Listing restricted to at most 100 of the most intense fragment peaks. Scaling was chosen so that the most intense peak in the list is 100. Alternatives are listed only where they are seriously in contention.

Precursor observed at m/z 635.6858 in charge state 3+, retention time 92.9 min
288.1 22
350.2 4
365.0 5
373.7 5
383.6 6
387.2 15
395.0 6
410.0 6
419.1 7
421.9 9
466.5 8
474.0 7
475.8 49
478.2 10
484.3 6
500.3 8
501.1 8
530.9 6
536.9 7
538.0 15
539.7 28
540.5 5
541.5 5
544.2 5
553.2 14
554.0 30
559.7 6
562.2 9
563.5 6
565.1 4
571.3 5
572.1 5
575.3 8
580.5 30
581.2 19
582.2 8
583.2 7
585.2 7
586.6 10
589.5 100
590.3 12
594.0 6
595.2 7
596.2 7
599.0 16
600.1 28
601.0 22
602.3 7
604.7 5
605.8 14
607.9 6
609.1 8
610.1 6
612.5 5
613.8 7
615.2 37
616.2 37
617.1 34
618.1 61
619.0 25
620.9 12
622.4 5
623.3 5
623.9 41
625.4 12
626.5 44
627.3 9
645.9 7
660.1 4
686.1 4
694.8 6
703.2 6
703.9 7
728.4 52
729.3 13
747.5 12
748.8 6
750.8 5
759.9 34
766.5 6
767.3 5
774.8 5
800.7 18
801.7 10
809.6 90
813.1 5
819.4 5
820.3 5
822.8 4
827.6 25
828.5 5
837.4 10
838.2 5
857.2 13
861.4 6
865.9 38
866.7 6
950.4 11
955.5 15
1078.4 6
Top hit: QPDAPQEALQVLDIVLR
ID confidence: 0.85
Alternatives: QPDAPQEAIQVLDIVLR - 0.15
The sequence fits with Ile and with Leu.
Mods: none; Formula: C84H141N23O27; Monoisotopic mass: 1904.0367 Da; Precursor error: -0.6 ppm; Matched intensity: 42%; Backbone bonds with an ion: 10 of 16
Assignments for the leading candidate:
288.1,y2
387.2,y3
475.8,b9++
478.2,y8++
500.3,y4
539.7,b10++
580.5,b11-H2O++
589.5,b11++
615.2,y5
728.4,y6
729.3,y6 M+1
747.5,y13++
759.9,b14++
809.6,b15++
827.6,y7
828.5,y7 M+1
837.4,b8
838.2,b8 M+1
865.9,b16++
950.4,b9
955.5,y8
1078.4,b10

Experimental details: Proteins were proteolysed with trypsin. Dissociation method: CID. Fragment masses are of low resolution, good to about 0.5 m/z.